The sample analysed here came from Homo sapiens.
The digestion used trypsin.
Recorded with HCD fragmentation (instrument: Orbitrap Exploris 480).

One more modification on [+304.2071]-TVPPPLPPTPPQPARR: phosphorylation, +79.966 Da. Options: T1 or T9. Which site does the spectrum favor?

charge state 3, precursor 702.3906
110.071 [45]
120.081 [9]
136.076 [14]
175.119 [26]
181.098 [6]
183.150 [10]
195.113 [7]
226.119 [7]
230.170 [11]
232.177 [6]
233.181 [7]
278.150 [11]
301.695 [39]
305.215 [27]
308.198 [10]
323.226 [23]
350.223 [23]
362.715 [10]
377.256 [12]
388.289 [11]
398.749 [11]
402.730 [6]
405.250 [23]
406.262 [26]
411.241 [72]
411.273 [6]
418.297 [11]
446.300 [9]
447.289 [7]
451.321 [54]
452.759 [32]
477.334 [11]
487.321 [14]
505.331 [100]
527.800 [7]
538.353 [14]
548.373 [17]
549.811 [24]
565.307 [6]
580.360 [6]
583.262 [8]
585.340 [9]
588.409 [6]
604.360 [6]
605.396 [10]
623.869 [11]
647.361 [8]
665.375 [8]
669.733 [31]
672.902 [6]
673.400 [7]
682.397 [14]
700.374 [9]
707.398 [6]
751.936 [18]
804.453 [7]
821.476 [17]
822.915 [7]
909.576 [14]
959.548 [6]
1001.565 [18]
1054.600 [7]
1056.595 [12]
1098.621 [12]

The answer is T9, corresponding to [+304.2071]-TVPPPLPPT[+79.9663]PPQPARR. Evidence: b1 at 406.262, b2 at 505.331 and b6 at 909.576. Fits T9. Does not fit T1.

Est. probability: 0.99
Identified fragments: 175.119 is y1, 362.715 is y6++, 821.476 is y7, 411.241 is y7++, 406.262 is b1, 505.331 is b2, 909.576 is b6, 707.398 is y6-NH3, 804.453 is y7-NH3, 402.730 is y7-NH3++, 452.759 is y8-H3PO4++, 1001.565 is y9-H3PO4, 1098.621 is y10-H3PO4, 549.811 is y10-H3PO4++, 751.936 is y14-H3PO4++, 487.321 is b2-H2O, 477.334 is a2, 669.733 is p-H3PO4+++, 195.113 is int PP, 226.119 is int PQ, 308.198 is int PPL, 405.250 is int PPPL, 647.361 is int PPQPAR, 305.215 is intact tag